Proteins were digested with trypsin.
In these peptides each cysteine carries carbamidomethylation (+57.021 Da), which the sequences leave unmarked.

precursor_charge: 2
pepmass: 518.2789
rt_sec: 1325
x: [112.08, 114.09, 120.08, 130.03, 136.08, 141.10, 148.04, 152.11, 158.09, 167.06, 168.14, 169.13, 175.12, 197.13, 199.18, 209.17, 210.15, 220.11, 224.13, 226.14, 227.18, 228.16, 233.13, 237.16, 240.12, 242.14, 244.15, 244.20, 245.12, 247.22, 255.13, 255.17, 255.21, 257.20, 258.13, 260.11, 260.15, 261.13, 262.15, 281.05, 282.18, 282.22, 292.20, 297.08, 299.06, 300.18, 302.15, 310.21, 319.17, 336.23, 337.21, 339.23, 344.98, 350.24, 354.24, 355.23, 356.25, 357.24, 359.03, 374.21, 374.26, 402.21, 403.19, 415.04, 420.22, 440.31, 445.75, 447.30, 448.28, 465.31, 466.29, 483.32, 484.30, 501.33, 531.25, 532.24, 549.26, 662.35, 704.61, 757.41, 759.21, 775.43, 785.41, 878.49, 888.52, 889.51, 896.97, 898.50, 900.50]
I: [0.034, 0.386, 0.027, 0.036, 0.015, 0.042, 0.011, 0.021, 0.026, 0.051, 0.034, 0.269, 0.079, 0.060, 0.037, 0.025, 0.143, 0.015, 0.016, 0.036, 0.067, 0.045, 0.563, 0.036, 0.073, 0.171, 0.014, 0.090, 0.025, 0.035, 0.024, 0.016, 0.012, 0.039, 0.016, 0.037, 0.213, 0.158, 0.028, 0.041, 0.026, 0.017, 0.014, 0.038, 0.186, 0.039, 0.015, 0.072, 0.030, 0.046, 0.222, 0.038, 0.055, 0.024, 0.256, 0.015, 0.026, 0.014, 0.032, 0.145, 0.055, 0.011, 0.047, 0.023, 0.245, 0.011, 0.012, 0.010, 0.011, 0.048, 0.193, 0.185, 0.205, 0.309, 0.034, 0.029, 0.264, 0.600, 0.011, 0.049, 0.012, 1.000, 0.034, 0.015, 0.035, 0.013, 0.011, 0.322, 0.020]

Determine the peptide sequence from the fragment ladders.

The precursor is at m/z 518.2789, its charge is 2+, and its neutral mass is 1034.543 Da.

y ladder as read from the C-terminus, with water plus a proton (19.018) as the base:
y1 175.12: +156.10 = R
y2 262.15: +87.03 = S
y3 319.17: +57.02 = G
y4 420.22: +101.05 = T
y5 549.26: +129.04 = E
y6 662.35: +113.09 = L/I
y7 775.43: +113.08 = L/I
y8 888.52: +113.09 = L/I
What remains between the final y ion and the whole peptide (MH+)? 147.03 = M(+15.99)

Take a proton (1.007) as the start and read the b series from the N-terminus:
b2 261.13: +260.12 = a gap that may be L/I + M(+15.99), or P + Y (this step gives no order)
b3 374.21: +113.08 = L/I

matched_peptide = M[Oxidation]ILLETGSR; calculated_mass = 1034.543 Da. The ladders do not distinguish L from I.

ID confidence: 99%
Annotated peaks: 175.12 = y(1)+ +R, 262.15 = y(2)+ +S, 319.17 = y(3)+ +G, 420.22 = y(4)+ +T, 549.26 = y(5)+ +E, 662.35 = y(6)+ +L, 775.43 = y(7)+ +L, 888.52 = y(8)+ +I, 261.13 = b(2)+ +M[Oxidation]I, 374.21 = b(3)+ +L, 158.09 = y(1)-NH3+, 245.12 = y(2)-NH3+, 302.15 = y(3)-NH3+, 402.21 = y(4)-H2O+, 403.19 = y(4)-NH3+, 531.25 = y(5)-H2O+, 757.41 = y(7)-H2O+, 197.13 = b(2)-CH4SO+, 310.21 = b(3)-CH4SO+, 233.13 = a(2)+, 199.18 = IL-CO internal, 227.18 = IL internal